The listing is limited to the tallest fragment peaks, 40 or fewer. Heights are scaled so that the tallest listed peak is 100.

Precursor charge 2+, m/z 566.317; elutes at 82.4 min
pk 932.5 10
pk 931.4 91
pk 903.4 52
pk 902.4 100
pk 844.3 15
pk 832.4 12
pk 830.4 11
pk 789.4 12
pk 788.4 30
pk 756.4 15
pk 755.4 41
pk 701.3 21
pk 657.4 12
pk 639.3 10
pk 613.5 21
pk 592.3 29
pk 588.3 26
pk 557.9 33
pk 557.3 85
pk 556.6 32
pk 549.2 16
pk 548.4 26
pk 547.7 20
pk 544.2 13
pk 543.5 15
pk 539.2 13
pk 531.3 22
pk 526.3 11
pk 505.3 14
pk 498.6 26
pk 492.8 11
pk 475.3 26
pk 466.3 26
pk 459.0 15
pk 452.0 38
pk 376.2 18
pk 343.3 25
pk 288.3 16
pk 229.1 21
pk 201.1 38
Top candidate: TVTEILDNVK, very high
Modified residues: none; Elemental formula: C49H86N12O18; Share of listed intensity explained: 36%; Cleavages seen: 5 of 9; Residues the ladder does not order: T1-V2, D7-K10
Ion assignments: 201.1 b2, 229.1 y2-17, 466.3 y8^2+, 475.3 y4, 526.3 b5-18, 557.3 precursor-18^2+, 588.3 y5, 639.3 b6-18, 657.4 b6, 701.3 y6, 830.4 y7, 931.4 y8, 932.5 y8 isotope

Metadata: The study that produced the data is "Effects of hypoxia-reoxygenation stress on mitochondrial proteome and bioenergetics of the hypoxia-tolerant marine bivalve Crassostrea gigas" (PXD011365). Source organism: Magallana gigas. Recorded for this sample: material: gill mitochondria; extract: phosphoprotein-enriched mitochondrial proteins. The enzyme used for digestion was trypsin. The spectra were recorded with CID fragmentation. Fragment m/z values are accurate only to about 0.5.